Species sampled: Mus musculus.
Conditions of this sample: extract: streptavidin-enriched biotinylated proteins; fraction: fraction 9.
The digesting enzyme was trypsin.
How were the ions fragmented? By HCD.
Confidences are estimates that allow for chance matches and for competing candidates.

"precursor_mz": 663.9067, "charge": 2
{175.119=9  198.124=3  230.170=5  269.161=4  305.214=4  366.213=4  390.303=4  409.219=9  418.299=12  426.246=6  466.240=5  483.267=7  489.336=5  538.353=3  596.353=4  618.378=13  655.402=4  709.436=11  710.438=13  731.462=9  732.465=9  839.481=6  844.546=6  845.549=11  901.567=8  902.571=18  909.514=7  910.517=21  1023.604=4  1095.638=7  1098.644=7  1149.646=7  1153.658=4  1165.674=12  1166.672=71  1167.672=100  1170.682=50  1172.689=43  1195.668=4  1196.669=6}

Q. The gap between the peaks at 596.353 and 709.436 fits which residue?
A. The step is 113.083; leucine or isoleucine (L/I) has residue mass 113.084 and matches it.

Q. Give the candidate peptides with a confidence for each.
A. (+304.21)-LAELLGPPGR, 99%

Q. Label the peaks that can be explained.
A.
175.119	y1
426.246	y4
483.267	y5
596.353	y6
709.436	y7
909.514	y9
418.299	b1
489.336	b2
618.378	b3
731.462	b4
844.546	b5
901.567	b6
409.219	y4-NH3
466.240	y5-NH3
390.303	a1
305.214	whole tag

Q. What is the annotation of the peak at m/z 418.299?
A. m/z 418.299 is b1: the first residue (L), charge 1+.

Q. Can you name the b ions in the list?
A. b1, b2, b3, b4, b5 and b6.